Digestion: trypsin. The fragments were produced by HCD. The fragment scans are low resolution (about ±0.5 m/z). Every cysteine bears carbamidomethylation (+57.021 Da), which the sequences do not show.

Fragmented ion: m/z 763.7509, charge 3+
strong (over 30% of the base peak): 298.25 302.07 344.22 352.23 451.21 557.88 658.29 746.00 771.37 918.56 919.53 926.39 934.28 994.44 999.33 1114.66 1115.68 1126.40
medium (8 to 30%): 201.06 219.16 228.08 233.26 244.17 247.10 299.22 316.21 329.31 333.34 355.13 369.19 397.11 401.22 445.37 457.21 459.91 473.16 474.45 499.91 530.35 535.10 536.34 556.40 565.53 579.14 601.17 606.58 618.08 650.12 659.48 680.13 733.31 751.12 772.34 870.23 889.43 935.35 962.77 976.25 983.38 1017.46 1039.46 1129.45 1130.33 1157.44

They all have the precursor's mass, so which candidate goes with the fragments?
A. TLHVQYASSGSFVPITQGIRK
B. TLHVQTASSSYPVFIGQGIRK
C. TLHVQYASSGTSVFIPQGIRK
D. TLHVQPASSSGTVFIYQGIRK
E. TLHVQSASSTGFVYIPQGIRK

Option: B; peptide: TLHVQTASSSYPVFIGQGIRK. The b and y ion matches total 8 for A, 16 for B, 7 for C, 8 for D and 12 for E.

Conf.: very strong
What each peak is: 473.16 = y4, 601.17 = y5, 658.29 = y6, 771.37 = y7, 918.56 = y8, 459.91 = y8^2+, 1017.46 = y9, 1114.66 = y10, 557.88 = y10^2+, 352.23 = b3, 451.21 = b4, 579.14 = b5, 680.13 = b6, 733.31 = b7-18, 1157.44 = b11-18, 994.44 = b19^2+ or b10-18, 659.48 = y6 iso1, 772.34 = y7 iso1, 919.53 = y8 iso1, 1115.68 = y10 iso1